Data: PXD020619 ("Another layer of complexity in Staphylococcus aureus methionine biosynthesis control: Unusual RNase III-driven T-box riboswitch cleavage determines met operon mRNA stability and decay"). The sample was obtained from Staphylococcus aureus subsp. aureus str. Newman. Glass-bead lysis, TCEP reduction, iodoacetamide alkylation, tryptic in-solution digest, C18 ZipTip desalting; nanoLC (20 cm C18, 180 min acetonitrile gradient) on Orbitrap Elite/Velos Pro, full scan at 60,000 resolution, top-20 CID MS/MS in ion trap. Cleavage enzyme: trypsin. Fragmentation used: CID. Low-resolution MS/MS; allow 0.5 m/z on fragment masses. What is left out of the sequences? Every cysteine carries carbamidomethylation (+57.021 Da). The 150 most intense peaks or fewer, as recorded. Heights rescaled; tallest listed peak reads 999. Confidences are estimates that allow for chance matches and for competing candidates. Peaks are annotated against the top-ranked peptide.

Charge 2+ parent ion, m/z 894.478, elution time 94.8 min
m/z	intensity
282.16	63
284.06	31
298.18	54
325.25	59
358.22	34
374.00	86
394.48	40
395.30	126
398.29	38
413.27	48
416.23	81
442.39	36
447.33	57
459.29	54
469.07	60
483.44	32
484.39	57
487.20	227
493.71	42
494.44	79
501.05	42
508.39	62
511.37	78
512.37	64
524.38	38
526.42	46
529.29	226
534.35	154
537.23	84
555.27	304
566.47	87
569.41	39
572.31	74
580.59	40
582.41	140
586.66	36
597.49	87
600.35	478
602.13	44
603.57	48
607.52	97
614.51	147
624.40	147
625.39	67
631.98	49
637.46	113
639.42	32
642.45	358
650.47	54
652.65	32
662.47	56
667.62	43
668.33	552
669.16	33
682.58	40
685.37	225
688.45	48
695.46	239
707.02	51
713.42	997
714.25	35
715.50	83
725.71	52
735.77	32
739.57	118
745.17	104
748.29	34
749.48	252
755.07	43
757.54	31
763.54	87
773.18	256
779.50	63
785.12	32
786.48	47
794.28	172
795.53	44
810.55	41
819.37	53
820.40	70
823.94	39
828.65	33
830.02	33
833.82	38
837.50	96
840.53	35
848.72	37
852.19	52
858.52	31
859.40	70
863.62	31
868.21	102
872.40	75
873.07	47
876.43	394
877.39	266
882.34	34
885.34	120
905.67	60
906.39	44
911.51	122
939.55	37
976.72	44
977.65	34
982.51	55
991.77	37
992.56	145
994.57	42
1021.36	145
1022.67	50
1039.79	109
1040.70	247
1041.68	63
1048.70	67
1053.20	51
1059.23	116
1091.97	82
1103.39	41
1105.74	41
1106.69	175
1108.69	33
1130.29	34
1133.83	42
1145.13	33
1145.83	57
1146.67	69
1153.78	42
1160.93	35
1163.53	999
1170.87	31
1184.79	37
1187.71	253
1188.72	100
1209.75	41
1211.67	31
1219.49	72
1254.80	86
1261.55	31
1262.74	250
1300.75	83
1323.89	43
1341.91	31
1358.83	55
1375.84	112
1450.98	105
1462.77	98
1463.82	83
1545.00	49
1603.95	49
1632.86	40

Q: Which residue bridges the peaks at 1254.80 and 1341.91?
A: The separation is 87.11, consistent with serine (S) at residue mass 87.03.

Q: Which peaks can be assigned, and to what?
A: 447.33 y3 | 534.35 y4 | 662.47 y5 | 749.48 y6 | 820.40 y7 | 992.56 y9 | 1106.69 y10 | 1163.53 y11 | 582.41 y11 2+ | 1262.74 y12 | 1375.84 y13 | 745.17 y14 2+ | 413.27 b4 | 526.42 b5 | 682.58 b7 | 911.51 b9 | 1039.79 b11 | 1254.80 b13 | 1341.91 b14 | 1603.95 b16 | 395.30 b4-H2O | 508.39 b5-H2O | 607.52 b6-H2O | 779.50 b8-NH3 | 1022.67 b11-NH3 | 1108.69 b12-H2O | 597.49 a6

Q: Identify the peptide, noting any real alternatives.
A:
* LSVILVGNDGASQSYVR[Label:13C(6)15N(4)]	99%